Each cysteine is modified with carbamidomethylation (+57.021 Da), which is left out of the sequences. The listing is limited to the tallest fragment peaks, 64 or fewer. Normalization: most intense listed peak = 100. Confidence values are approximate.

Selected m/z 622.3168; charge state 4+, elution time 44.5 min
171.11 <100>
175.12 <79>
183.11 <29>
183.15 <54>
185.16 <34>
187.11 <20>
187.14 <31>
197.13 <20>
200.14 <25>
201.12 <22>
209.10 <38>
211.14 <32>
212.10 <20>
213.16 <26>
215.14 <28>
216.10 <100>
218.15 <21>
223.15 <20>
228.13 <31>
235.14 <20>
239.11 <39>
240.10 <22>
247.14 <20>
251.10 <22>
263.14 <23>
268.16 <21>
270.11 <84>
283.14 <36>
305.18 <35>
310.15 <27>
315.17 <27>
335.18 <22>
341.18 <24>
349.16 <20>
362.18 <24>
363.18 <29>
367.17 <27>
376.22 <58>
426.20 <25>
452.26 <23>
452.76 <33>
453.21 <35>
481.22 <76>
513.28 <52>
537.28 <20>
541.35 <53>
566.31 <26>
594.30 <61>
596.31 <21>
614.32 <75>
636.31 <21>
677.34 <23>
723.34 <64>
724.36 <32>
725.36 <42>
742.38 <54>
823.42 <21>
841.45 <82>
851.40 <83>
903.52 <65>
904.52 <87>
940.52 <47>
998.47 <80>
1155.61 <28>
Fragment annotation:
y2 +AK: 218.15
y3 +S: 305.18
y4 +A: 376.22
y5 +H: 513.28
y6 +T: 614.32
y7 +Q: 742.38
y8 +V: 841.45
y9 +V: 940.52
y11 +SQ: 1155.61
b2 +AV: 171.11
b4 +SG: 315.17
y2-H2O: 200.14
y2-NH3: 201.12
y6-H2O: 596.31
y7-NH3: 725.36
int(SGA): 216.10
int(THA): 310.15
int(QTH-H2O): 349.16
int(QTH): 367.17
Peptide candidates:
1. AVSGAQHIEQFYSQVVQTHASAK: 99%
Modifications: none | Elemental formula: C109H168N32O35 | Theoretical neutral mass: 2485.2350 Da | Share of listed intensity explained: 34% | Observed mass: 2485.238 Da | Order not shown by the fragments: A1-V2, S3-G4, A5-Y12, S13-Q14, A22-K23

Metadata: The enzyme used for digestion was trypsin. Fragmented using HCD.